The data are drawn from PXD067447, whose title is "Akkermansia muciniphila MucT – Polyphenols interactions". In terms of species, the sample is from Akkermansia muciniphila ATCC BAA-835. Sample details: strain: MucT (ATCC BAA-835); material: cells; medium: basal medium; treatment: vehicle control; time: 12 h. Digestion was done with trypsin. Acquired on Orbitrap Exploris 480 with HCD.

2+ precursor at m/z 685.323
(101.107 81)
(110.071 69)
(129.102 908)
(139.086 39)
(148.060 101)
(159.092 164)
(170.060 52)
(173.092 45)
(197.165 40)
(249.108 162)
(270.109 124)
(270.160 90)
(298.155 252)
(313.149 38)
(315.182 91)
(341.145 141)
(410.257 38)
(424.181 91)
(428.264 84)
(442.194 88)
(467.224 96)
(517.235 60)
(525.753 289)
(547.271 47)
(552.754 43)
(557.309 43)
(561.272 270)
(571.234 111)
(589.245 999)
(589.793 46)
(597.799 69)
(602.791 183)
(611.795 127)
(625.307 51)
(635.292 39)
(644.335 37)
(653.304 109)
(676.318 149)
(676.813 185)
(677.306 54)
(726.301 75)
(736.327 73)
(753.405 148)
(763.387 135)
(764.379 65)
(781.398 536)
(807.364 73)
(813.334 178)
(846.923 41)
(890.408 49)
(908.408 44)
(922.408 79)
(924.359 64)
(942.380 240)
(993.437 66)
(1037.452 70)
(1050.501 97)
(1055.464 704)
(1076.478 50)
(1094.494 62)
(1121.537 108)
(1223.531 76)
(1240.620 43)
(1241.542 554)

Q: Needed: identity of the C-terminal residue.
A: E, that is, glutamate.

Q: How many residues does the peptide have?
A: The peptide is 12 residues long.

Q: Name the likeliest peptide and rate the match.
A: KWLESHPGDATE (prob. 0.99)

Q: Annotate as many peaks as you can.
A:
mz,ion
101.107,a1
110.071,H immonium
148.060,y1
159.092,W immonium
173.092,int AT
249.108,y2
270.109,int PGD
298.155,b2-NH3
315.182,b2
341.145,int PGDA
410.257,b3-H2O
428.264,b3
442.194,int PGDAT
467.224,int LESH
517.235,b9-NH3++
525.753,b9++
552.754,b10-NH3++
557.309,b4
561.272,b10++
571.234,y6-H2O
589.245,y6
602.791,b11-H2O++
611.795,b11++
644.335,b5
676.318,parent-H2O++
676.813,parent-NH3++
726.301,y7
753.405,a6
763.387,b6-H2O
764.379,b6-NH3
781.398,b6
813.334,y8
942.380,y9
1037.452,y10-H2O
1050.501,b9
1055.464,y10
1121.537,b10
1223.531,y11-H2O
1241.542,y11